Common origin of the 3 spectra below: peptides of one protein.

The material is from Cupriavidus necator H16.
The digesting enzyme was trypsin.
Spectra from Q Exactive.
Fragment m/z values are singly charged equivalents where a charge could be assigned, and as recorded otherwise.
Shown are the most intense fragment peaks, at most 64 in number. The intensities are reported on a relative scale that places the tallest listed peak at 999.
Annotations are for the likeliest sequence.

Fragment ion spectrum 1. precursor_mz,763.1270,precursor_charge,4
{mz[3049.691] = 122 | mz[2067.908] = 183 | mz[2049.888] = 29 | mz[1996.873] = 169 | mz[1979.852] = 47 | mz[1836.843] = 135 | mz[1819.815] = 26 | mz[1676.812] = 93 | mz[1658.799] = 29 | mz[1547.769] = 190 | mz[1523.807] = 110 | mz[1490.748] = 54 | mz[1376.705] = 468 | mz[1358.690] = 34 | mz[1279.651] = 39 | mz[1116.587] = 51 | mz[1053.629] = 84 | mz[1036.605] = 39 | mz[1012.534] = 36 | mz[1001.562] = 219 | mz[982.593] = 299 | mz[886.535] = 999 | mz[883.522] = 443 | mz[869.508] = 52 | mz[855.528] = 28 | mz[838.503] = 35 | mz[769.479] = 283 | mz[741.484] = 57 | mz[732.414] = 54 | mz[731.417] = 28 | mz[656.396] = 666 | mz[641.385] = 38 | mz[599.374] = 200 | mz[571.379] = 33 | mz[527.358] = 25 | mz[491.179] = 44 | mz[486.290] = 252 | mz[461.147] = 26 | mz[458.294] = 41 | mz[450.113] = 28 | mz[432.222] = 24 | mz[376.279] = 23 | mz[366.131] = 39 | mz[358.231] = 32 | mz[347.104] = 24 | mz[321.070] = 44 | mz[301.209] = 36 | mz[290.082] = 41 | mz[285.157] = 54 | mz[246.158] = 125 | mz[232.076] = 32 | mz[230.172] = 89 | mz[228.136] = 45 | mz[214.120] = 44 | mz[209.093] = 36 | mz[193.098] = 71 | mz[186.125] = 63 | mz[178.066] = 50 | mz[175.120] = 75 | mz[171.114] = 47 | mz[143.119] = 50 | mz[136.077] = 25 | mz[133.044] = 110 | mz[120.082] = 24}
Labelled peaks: y_1 (175.12), y_2 (246.16), y_4 (432.22), y_6 (886.54), y_7 (1001.56), y_8 (1116.59), y_9 (1279.65), y_10 (1376.71), y_11 (1490.75), y_12 (1547.77), y_13 (1676.81), y_14 (1836.84), y_15 (1996.87), y_16 (2067.91), b_1 (301.21), b_2 (358.23), b_3 (486.29), b_4 (599.37), b_5 (656.40), b_6 (769.48), b_7 (883.52), b_8 (982.59), b_9 (1053.63), y_6-NH3 (869.51), y_10-H2O (1358.69), y_13-H2O (1658.80), y_14-NH3 (1819.82), y_15-NH3 (1979.85), y_16-H2O (2049.89), b_9-NH3 (1036.61), a_3 (458.29), a_4 (571.38), a_6 (741.48), a_7 (855.53), int(LG-CO) (143.12), int(LG) (171.11), int(NV-CO) (186.13), int(NV) (214.12), int(LN) (228.14), int(AC(+57.02)) (232.08), int(GLN) (285.16), int(C(+57.02)E) (290.08), int(C(+57.02)C(+57.02)) (321.07), int(C(+57.02)EG) (347.10), int(C(+57.02)C(+57.02)E) (450.11), int(C(+57.02)EGN) (461.15), int(VAC(+57.02)C(+57.02)) (491.18), int(PK(+229.16)GE) (641.39), immonium C(cam) (133.04), immonium Y (136.08), whole tag (230.17)
Leading candidate: (+229.16)-AGQLGLNVAC(+57.02)C(+57.02)EGNPYDDPK(+229.16)GEAR, 99%

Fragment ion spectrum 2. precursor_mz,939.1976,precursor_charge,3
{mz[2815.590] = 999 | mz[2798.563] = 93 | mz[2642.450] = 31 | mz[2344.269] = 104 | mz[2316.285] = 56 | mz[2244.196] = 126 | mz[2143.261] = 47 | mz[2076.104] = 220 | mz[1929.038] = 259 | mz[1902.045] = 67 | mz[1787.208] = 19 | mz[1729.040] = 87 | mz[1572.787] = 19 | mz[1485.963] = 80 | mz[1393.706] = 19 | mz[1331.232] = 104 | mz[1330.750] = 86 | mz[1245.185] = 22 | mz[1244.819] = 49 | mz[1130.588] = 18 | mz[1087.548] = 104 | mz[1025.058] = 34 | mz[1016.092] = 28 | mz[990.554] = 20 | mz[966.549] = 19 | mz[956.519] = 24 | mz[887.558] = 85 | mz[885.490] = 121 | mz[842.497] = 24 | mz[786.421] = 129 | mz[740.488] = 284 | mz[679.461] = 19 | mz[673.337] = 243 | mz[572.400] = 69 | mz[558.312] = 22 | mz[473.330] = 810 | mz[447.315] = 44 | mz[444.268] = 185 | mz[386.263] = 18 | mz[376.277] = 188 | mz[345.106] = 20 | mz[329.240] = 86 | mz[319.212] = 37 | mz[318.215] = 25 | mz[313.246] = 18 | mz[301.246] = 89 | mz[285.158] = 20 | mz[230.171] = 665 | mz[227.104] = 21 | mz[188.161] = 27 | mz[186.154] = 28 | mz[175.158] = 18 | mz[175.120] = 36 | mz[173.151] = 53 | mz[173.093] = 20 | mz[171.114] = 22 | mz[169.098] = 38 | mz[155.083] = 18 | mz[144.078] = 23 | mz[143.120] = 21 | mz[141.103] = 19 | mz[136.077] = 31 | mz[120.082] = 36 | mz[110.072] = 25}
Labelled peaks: y_1 (376.28), y_2 (473.33), y_3 (572.40), y_5 (740.49), y_6 (887.56), y_7 (1244.82), y_8++ (679.46), y_10 (1485.96), y_12 (1729.04), y_16 (2143.26), b_1 (329.24), b_2 (444.27), b_3 (558.31), b_4 (673.34), b_5 (786.42), b_6 (885.49), b_8 (1087.55), b_14 (1929.04), b_15 (2076.10), b_17 (2244.20), b_14-NH3++ (956.52), a_1 (301.25), prec (2815.59), int(PA-CO) (141.10), int(AV-CO) (143.12), int(PA) (169.10), int(AV) (171.11), int(DND) (345.11), immonium F (120.08), whole tag (230.17)
Leading candidate: (+229.16)-VDNDLVSDNEGALK(+229.16)FPAVPK(+229.16), 99%

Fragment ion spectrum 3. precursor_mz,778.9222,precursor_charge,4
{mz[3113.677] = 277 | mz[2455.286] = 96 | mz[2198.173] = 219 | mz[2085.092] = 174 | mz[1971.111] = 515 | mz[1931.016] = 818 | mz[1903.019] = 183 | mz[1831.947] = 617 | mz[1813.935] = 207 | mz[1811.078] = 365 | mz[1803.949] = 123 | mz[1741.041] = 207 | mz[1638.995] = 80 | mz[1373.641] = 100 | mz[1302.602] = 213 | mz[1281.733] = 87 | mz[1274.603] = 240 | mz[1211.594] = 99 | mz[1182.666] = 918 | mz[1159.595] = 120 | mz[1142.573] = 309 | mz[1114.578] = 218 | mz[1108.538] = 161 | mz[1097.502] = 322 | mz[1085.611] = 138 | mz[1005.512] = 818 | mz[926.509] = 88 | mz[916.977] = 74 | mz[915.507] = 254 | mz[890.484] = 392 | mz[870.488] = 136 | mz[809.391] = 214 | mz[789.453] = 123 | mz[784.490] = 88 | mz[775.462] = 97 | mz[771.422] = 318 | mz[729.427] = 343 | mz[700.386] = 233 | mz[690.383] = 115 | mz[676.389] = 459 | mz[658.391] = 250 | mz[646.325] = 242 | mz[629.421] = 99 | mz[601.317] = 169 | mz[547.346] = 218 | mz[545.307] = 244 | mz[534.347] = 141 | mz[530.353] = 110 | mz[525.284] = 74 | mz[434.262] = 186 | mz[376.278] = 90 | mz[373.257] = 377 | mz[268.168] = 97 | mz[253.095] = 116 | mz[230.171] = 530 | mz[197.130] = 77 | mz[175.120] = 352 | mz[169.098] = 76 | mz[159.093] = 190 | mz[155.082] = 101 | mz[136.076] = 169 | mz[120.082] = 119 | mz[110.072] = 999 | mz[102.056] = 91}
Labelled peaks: y_1 (175.12), y_3 (373.26), y_5 (545.31), y_6 (658.39), y_7 (729.43), y_8 (915.51), y_10 (1085.61), y_11 (1182.67), y_12 (1281.73), y_13 (1639.00), y_15 (1811.08), y_16 (1971.11), b_2 (434.26), b_3 (547.35), b_4 (676.39), b_5 (775.46), b_6 (890.48), b_7 (1005.51), b_8 (1142.57), b_9 (1302.60), b_10 (1373.64), b_12 (1831.95), b_13 (1931.02), b_15 (2085.09), b_16 (2198.17), b_18 (2455.29), b_12-H2O (1813.94), a_8 (1114.58), a_9 (1274.60), a_12 (1803.95), a_13 (1903.02), int(PG) (155.08), int(VP) (197.13), int(DH) (253.10), int(PGL) (268.17), int(PGLWA) (525.28), int(ATK(+229.16)) (530.35), int(ATK(+229.16)V) (629.42), int(C(+57.02)ATK(+229.16)) (690.38), immonium E (102.06), immonium H (110.07), immonium F (120.08), immonium W (159.09), whole tag (230.17)
Leading candidate: (+229.16)-GFIEVDDHC(+57.02)ATK(+229.16)VPGLWAIGDVVR, 99%

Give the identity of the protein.
Dihydrolipoyl dehydrogenase (odhL, P52992).

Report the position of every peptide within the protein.
AGQLGLNVACCEGNPYDDPKGEAR (23-46), VDNDLVSDNEGALKFPAVPK (164-183), GFIEVDDHCATKVPGLWAIGDVVR (301-324).

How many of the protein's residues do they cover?
Sequence coverage: 68/474 residues, 14%.